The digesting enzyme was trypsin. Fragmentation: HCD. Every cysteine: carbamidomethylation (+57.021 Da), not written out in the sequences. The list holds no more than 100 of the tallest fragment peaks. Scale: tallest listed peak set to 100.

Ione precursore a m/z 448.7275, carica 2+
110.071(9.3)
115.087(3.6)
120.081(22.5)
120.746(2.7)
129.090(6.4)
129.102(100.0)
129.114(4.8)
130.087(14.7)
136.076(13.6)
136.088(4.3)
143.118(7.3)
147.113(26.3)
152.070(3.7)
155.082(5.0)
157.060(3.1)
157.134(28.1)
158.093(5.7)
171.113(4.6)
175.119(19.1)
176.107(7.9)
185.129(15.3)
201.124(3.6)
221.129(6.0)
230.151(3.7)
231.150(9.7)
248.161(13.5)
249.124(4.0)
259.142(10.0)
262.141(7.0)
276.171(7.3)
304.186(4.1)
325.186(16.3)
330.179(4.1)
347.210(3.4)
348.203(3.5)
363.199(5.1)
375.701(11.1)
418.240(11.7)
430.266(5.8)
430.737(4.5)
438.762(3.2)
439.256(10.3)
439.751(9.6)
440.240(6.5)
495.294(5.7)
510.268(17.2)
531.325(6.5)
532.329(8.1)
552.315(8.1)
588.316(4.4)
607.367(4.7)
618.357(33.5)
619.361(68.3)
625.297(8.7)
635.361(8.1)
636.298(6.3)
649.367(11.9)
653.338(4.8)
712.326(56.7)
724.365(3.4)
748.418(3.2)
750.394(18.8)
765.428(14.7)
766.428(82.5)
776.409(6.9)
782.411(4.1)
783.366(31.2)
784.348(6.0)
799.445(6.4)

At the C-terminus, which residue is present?
Arginine, written R.

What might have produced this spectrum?
LASDFSTR
Est. probability: 99%

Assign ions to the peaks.
712.33 -> y6; 783.37 -> y7; 157.13 -> a2; 120.08 -> imm. F; 175.12 -> y1; 510.27 -> y4; 185.13 -> b2; 259.14 -> y2-NH3; 625.30 -> y5; 158.09 -> y1-NH3; 363.20 -> y3; 129.11 -> imm. R
Likely interfering peptide: KFSLAATR (2+), giving 276.17 -> b2; 418.24 -> y4; 531.33 -> y5; 618.36 -> y6; 765.43 -> y7